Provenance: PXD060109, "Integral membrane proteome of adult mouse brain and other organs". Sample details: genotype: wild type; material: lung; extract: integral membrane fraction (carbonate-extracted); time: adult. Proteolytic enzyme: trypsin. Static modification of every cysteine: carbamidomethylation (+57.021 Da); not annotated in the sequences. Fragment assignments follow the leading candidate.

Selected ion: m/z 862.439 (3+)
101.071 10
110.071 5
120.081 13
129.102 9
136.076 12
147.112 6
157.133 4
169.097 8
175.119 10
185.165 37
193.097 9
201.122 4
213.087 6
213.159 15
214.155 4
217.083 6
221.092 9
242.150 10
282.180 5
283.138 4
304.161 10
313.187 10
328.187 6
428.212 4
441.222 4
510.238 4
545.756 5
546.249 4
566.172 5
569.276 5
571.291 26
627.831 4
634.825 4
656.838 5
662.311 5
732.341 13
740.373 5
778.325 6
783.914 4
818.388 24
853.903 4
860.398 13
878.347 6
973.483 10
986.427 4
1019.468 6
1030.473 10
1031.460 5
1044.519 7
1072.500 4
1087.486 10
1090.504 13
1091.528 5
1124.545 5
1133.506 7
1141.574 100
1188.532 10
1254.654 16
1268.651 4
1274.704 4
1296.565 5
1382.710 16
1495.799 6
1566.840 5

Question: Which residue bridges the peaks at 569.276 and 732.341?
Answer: The spacing comes out at 163.065. That corresponds to tyrosine (Y), residue mass 163.063.

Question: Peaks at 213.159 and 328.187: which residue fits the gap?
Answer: The gap comes to 115.028. The residue that fits is aspartate (D), residue mass 115.027.

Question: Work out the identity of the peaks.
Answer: imm. Q 101.071 | imm. H 110.071 | imm. Y 136.076 | int(PA) 169.097 | y1 175.119 | a2 185.165 | b2 213.159 | int(IQ-CO) 214.155 | int(DT) 217.083 | int(IQ) 242.150 | int(LPA) 282.180 | y2 304.161 | int(IQA) 313.187 | b3 328.187 | int(DIQA) 428.212 | y3 441.222 | y4 569.276 | y9^2 571.291 | y10^2 627.831 | y5 732.341 | b7 778.325 | y13^2 783.914 | y6 860.398 | y7 973.483 | b9 1019.468 | y8 1044.519 | b10-H2O 1072.500 | b10 1090.504 | y9-NH3 1124.545 | y9 1141.574 | y10 1254.654 | y11 1382.710 | y12 1495.799 | y13 1566.840

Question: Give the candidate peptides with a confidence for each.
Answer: {"LVDTSM(ox)DIQAIQLPALQYQHER": "very high, 99%"}

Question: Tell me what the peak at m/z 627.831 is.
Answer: m/z 627.831 corresponds to y10^2, i.e. the last 10 residues (LPALQYQHER), charge 2+.

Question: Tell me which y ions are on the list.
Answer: y1, y2, y3, y4, y5, y6, y7, y8, y9, y10, y11, y12 and y13.